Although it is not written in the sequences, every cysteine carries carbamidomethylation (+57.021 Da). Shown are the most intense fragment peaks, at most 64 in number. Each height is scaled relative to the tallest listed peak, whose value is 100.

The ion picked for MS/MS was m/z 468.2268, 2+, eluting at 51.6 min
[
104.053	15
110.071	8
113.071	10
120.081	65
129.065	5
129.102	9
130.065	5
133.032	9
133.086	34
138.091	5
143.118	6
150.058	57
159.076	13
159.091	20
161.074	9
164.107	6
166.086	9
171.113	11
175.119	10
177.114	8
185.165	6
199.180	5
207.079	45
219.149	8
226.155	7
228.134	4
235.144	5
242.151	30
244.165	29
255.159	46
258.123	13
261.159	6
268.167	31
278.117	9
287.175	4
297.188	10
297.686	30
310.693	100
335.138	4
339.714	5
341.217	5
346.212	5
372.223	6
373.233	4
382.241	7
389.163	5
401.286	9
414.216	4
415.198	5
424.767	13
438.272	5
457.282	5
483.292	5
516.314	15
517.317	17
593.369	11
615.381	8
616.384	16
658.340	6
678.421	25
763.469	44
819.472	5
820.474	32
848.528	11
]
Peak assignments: 150.058 is y1 | 207.079 is y2 | 278.117 is y3 | 258.123 is b2 | 389.163 is b3 | 658.340 is b6 | 104.053 is immonium M | 159.091 is immonium W
Putative IDs: {"WAMLGVAGM": "very strong"}
Chemical formula: C42H66N10O10S2; Calculated monoisotopic mass: 934.4405 Da; Explained intensity: 17%; Backbone bonds with an ion: 5 of 8; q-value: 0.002; Source protein: Chlorophyll a-b binding protein 4, chloroplastic (LHCA4, P27521); Residues: 102-110; Termini: one end was not made by the enzyme; Order not shown by the fragments: W1-A2, L4-V6

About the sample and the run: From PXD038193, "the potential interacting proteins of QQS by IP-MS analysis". The material is from Arabidopsis thaliana. Cleaved with trypsin. Peptides were fragmented with HCD and the spectra were recorded on LTQ.